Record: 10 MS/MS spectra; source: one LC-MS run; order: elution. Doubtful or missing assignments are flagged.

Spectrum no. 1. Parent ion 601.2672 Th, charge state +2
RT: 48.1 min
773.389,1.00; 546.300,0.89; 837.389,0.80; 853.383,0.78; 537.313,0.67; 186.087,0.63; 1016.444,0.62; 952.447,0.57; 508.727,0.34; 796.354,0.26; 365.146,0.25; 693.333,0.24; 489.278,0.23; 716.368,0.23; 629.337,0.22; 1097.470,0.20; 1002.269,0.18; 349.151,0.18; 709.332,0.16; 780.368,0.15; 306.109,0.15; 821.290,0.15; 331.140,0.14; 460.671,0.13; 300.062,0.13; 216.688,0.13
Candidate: none found
Observed mass: 1200.520 Da

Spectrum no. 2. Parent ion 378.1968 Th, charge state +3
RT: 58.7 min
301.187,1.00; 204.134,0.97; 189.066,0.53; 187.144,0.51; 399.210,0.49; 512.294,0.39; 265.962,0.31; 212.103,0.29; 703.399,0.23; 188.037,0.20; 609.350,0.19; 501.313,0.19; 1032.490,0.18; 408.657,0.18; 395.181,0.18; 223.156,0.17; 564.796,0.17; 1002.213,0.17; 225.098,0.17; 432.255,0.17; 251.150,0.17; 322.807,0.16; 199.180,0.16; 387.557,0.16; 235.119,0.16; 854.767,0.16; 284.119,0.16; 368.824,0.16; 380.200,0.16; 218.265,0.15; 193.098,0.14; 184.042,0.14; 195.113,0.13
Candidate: no confident match
Observed mass: 1131.569 Da

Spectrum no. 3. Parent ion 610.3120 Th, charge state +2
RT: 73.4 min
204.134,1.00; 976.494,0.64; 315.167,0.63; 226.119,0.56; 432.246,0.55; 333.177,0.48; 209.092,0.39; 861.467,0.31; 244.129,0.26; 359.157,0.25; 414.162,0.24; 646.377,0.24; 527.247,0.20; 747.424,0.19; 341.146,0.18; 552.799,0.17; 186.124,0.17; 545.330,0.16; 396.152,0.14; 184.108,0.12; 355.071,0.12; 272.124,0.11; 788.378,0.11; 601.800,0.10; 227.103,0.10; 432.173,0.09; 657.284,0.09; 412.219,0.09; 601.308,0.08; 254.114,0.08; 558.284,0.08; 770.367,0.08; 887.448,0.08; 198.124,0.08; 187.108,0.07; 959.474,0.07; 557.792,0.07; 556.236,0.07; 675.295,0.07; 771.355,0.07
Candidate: not identified
Observed mass: 1218.609 Da

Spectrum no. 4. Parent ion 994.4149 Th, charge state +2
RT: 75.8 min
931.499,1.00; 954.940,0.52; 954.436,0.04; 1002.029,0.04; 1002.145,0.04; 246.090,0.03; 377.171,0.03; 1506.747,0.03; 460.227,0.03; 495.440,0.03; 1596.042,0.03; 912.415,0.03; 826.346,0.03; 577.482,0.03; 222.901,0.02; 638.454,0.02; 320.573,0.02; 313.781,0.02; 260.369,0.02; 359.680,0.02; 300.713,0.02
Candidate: not identified
Observed mass: 1986.815 Da

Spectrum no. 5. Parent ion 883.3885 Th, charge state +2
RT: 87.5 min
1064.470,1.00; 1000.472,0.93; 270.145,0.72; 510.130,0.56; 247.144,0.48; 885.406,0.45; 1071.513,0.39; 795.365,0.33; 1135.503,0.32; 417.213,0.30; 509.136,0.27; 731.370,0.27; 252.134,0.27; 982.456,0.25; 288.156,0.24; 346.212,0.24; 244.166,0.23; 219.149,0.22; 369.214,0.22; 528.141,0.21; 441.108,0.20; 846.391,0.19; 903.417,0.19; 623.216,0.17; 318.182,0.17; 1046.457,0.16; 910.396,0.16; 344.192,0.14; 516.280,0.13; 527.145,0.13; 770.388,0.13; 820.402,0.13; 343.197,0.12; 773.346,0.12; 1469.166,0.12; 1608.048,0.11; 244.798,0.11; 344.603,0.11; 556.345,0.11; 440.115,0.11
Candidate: no peptide assigned
Observed mass: 1764.762 Da

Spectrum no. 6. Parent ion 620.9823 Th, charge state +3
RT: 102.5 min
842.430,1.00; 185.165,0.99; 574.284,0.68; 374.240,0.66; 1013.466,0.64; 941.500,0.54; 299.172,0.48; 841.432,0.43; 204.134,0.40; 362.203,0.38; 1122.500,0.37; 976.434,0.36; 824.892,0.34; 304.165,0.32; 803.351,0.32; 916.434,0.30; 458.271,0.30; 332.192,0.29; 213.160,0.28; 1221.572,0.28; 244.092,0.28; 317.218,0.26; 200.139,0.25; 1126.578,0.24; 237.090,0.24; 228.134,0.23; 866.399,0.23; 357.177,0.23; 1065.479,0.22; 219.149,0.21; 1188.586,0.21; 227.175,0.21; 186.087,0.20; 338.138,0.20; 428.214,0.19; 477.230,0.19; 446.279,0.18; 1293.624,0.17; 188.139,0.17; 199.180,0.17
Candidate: unassigned
Observed mass: 1859.925 Da

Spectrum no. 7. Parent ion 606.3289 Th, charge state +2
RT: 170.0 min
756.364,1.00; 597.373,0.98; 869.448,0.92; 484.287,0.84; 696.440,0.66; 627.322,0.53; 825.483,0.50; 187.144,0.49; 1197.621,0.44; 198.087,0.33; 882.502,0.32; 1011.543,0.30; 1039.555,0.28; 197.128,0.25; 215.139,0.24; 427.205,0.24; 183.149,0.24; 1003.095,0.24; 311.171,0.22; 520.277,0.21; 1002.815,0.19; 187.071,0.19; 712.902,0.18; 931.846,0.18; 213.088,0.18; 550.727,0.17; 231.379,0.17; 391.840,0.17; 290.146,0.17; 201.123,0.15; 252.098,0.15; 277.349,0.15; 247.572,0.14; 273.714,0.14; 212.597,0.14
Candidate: no peptide assigned
Observed mass: 1210.643 Da
Several fragments fit a peptide of similar m/z: VRLDIVEGETLGTGLIESLHDR, 4+, precursor 606.33. Ions: 290.146 y2+, 427.205 y3+, 484.287 b4+, 597.373 b5+, 627.322 y5+, 696.440 b6+, 756.364 y6+, 825.483 b7+, 869.448 y7+, 882.502 b8+, 1011.543 b9+, 1039.555 y9+, 1197.621 y11+

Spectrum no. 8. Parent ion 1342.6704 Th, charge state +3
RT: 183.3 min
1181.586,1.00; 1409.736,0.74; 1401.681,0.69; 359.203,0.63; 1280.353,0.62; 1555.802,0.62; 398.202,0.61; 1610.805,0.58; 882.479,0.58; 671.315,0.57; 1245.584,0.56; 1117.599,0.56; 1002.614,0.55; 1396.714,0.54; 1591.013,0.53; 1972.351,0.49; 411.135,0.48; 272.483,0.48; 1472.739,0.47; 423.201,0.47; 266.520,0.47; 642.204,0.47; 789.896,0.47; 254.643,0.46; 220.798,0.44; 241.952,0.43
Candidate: GLSSASPQGASLDAIRENEPVLVDFAGVFNGYIIDM[Oxidation]TR
Confidence: low, 60%
Other possibilities: anything else (low, 40%)
Observed mass: 4024.989 Da
What each peak is: 359.203 y3-CH4SO+, 398.202 b5-H2O+, 423.201 y3+, 1245.584 y10+, 1401.681 y12+, 1472.739 y13+

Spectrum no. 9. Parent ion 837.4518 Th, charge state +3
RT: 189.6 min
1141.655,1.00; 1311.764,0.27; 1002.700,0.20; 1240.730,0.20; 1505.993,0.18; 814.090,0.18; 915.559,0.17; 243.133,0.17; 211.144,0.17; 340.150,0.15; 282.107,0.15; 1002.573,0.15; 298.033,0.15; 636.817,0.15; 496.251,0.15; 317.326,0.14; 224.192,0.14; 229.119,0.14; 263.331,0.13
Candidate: EDGSWLLDGLIAVPELKDTLGLR
Confidence: low, 60%
Other possibilities: anything else (low, 40%)
Observed mass: 2509.334 Da
What each peak is: 229.119 LD internal, 243.133 EL internal, 915.559 y8+, 1141.655 y10+, 1240.730 y11+, 1311.764 y12+

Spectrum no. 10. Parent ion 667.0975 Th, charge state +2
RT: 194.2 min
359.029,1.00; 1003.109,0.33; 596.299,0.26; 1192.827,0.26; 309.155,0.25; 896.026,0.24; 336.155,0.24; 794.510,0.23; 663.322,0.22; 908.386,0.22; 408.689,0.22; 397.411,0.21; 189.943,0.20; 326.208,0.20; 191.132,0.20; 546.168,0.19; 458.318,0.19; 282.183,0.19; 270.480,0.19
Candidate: not identified
Observed mass: 1332.180 Da

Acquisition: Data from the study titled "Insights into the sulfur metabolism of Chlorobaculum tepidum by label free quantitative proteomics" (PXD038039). Organism of origin: Chlorobaculum tepidum TLS. Sample details: material: whole cell lysate; time: 40 hours post incubation. The proteins were cleaved with trypsin. Fragmentation method: HCD.